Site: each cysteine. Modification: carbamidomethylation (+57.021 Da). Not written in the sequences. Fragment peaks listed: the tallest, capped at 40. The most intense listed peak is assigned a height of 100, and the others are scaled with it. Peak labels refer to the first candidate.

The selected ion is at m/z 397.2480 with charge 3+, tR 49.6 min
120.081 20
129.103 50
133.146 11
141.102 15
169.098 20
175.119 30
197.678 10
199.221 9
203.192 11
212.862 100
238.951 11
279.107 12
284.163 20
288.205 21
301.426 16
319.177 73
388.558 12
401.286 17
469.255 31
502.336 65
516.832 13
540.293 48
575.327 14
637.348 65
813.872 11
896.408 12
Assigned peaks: 175.119 y1 +R, 288.205 y2 +I, 401.286 y3 +I, 502.336 y4 +T, 575.327 b5, 284.163 int. PSV
Possible sequences:
* KYPSVITIIR, secure, 99%
Mods: none
Calculated mass: 1188.7230 Da
Matched intensity: 23%
Protein: Uncharacterized protein LOC447817 (zgc:92161, A0A0R4IXF5)
Taxon: Danio rerio
Measured neutral mass: 1188.722 Da
Order taken from the database: K1-V5

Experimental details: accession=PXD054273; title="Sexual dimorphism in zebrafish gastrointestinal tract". The material is from Danio rerio. GI tract homogenized in 1% SDS with sonication; proteins run ~2 cm into 12% SDS-PAGE, in-gel reduction, alkylation and trypsin digestion; peptides extracted with formic acid/acetonitrile; label-free LC-MS/MS on Q Exactive HF. Sample details: material: gastrointestinal tract. The proteins underwent trypsin digestion. Instrument used: Q Exactive HF. Fragmentation used: HCD.